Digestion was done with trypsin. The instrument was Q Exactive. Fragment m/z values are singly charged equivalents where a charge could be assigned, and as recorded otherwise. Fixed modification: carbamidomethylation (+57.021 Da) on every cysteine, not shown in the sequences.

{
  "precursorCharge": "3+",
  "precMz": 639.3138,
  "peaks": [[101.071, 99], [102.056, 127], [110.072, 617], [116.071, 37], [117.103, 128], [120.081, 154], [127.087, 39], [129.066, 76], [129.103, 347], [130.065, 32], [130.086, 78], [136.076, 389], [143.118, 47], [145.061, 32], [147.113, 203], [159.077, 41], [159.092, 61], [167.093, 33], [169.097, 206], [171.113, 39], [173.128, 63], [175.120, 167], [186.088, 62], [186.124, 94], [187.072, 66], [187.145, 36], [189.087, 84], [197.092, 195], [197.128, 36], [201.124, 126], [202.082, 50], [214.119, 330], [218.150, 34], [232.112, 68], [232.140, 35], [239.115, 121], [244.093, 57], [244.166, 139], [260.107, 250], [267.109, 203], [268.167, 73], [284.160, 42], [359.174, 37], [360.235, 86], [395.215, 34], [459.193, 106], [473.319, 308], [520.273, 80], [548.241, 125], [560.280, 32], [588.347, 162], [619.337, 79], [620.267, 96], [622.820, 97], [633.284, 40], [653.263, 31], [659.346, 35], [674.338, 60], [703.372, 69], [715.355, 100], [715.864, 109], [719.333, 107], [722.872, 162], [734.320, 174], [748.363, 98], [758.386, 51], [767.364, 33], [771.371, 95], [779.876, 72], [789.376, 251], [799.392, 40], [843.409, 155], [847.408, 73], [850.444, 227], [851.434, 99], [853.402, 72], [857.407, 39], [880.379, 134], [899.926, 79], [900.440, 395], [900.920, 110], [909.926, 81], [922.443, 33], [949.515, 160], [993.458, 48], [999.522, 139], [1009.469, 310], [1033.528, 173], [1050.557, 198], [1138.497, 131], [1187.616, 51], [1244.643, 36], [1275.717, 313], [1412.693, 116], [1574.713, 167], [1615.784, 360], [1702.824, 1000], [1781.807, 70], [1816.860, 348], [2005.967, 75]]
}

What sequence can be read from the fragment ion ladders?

A precursor at m/z 639.3138 with charge 3+ means a neutral mass of 1914.920 Da.

y series, read from the C-terminus, starting from water plus a proton (19.018):
y1 147.113: +128.095 = K
y3 360.235: +213.122 = a gap (could be G + R, or N + V, in either order)
y4 473.319: +113.084 = L/I
y5 588.347: +115.028 = D
y6 703.372: +115.025 = D
y7 850.444: +147.072 = F
y8 949.515: +99.071 = V
y9 1050.557: +101.042 = T
y10 1187.616: +137.059 = H
y11 1244.643: +57.027 = G
y 1615.784: +371.141 = a gap of unknown composition
y 1702.824: +87.040 = S
y 1816.860: +114.036 = N
What is left from the last y ion to MH+: 99.07 = V

Together the steps give VNS<gap 371.141>GHTVFDDL<gap 213.122>K, with each open stretch written as its mass. Each L may be isoleucine.

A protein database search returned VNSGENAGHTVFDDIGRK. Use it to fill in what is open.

GENA weighs 371.144, for the gap of 371.141.
GR weighs 213.123, for the gap of 213.122.
Whole peptide: calculated 1914.918 Da, measured 1914.920.

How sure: 99%
Marked peaks: [(101.071, "int. AG-CO"), (102.056, "imm(E)"), (110.072, "imm(H)"), (120.081, "imm(F)"), (129.066, "int. AG"), (129.103, "y1-H2O"), (130.086, "y1-NH3"), (143.118, "int. IG-CO"), (145.061, "int. SG"), (147.113, "y1"), (159.077, "int. GE-CO"), (171.113, "int. IG"), (173.128, "int. TV-CO"), (186.088, "int. NA"), (186.124, "a2"), (187.072, "int. GE"), (197.092, "b2-NH3"), (201.124, "int. TV"), (202.082, "int. NS"), (214.119, "b2"), (239.115, "int. HT"), (244.093, "int. EN"), (360.235, "y3"), (473.319, "y4"), (588.347, "y5"), (622.820, "y11++"), (703.372, "y6"), (715.355, "y13++"), (771.371, "y14-NH3++"), (779.876, "y14++"), (799.392, "y15-H2O++"), (843.409, "y16-NH3++"), (850.444, "y7"), (899.926, "y17-H2O++"), (949.515, "y8"), (1033.528, "y9-NH3"), (1050.557, "y9"), (1187.616, "y10"), (1244.643, "y11"), (1412.693, "y13-NH3"), (1615.784, "y15"), (1702.824, "y16"), (1816.860, "y17")]